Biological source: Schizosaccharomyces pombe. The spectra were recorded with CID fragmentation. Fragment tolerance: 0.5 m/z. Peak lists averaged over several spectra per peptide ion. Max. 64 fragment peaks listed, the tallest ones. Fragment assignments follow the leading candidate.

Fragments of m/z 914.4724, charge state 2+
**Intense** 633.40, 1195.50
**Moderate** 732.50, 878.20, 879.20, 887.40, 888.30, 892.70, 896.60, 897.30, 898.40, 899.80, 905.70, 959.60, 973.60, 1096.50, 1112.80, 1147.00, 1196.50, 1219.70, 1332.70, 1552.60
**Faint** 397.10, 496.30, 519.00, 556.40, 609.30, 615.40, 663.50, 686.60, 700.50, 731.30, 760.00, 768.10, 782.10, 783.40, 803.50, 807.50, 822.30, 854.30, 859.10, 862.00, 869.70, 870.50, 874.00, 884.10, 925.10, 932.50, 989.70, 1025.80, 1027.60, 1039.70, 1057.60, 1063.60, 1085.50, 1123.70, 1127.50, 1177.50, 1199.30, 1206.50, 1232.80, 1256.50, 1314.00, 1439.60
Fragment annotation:
mz,ion
397.10,b4
496.30,b5
609.30,b6
615.40,y5-H2O
633.40,y5
732.50,y6
803.50,y7
859.10,y16++
896.60,b9
905.70,precursor-H2O++
932.50,y8
1096.50,b11
1195.50,b12
1196.50,b12 13C
1219.70,y11
1332.70,y12
1439.60,b14
Top candidate: Q(pyro)DIGVITGEEAVPFLEK (firm)
Molecular formula: C83H130N18O28
Calculated mass: 1826.9302 Da
From protein: Uncharacterized calcium-binding protein C800.10c (SPBC800.10c, Q9HGL2)
Protein's organism: Schizosaccharomyces pombe
Residues whose order the peaks leave open: D2-G4, T7-E9, P13-F14, L15-K17